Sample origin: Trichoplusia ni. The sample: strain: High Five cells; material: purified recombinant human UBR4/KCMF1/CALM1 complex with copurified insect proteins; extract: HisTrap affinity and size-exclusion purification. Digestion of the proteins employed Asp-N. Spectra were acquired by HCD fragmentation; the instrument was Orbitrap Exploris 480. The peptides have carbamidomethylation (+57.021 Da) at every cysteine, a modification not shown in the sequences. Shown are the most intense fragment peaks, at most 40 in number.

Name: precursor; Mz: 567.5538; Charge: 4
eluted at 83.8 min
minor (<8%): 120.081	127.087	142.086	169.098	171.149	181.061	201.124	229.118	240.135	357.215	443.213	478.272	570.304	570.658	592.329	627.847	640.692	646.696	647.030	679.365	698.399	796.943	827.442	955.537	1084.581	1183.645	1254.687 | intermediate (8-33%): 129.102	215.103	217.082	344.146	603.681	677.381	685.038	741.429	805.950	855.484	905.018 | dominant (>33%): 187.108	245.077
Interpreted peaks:
ion	m/z
y4	570.304
y5	698.399
y6	827.442
y7	955.537
y7(2+)	478.272
y8	1084.581
y9	1183.645
y9(2+)	592.329
y10	1254.687
y10(2+)	627.847
y11(2+)	677.381
y12(2+)	741.429
y13(2+)	805.950
y14(2+)	855.484
y14(3+)	570.658
y15(2+)	905.018
y15(3+)	603.681
y16(3+)	646.696
y17(3+)	685.038
b2	215.103
y13-H2O(2+)	796.943
a2	187.108
internal EV-CO	201.124
internal DE-CO	217.082
internal EV	229.118
internal DE	245.077
internal VDE	344.146
internal VEK	357.215
internal VDEV	443.213
imm(F)	120.081
y16(3+) M+1	647.030
ID: DVDEVVEKVAVEKEKRTFF (confidence 99%)
Modifications: none; Calculated mass: 2266.1845 Da; Error: +0.7 ppm; Bonds covered: 14 of 18; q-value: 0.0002; From protein: Kinesin-like protein KIF20B isoform X1 (LOC113499871, A0A7E5W7P1); Protein's organism: Trichoplusia ni; Stretches of unproven order: D1-V2, R16-F19